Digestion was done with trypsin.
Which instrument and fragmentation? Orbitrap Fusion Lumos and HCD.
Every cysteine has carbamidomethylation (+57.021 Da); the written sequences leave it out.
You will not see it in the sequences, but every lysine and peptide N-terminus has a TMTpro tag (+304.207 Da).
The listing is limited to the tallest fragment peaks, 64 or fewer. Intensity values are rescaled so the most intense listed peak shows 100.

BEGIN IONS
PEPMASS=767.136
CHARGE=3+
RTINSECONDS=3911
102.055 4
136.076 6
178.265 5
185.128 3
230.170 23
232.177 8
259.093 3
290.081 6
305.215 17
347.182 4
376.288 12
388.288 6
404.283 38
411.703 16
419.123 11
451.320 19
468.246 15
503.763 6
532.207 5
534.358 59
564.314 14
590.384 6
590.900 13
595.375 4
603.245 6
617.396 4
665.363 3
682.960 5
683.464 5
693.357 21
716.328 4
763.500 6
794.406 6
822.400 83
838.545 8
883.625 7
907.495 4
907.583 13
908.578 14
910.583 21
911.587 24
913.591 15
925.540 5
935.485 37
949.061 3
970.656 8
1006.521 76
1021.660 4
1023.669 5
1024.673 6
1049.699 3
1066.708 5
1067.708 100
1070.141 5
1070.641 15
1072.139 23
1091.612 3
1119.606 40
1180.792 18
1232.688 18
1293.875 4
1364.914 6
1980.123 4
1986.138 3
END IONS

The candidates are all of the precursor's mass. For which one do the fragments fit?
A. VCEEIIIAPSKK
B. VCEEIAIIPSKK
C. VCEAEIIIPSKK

B, peptide VCEEIAIIPSKK.

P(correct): 99%
Matched peaks:
102.055  imm. E
185.128  internal-IA
259.093  internal-EE
290.081  internal-CE
305.215  tag ion
376.288  a1
404.283  b1
419.123  internal-CEE
451.320  y1
532.207  internal-CEEI
534.358  y4++
564.314  b2
590.900  y5++
617.396  internal-PSK
665.363  a3
682.960  y7++
683.464  y7++ M+1
693.357  b3
794.406  a4
822.400  b4
883.625  y2
907.495  a5
935.485  b5
970.656  y3
1006.521  b6
1049.699  y4-H2O
1067.708  y4
1091.612  a7
1119.606  b7
1180.792  y5
1232.688  b8
1293.875  y6
1364.914  y7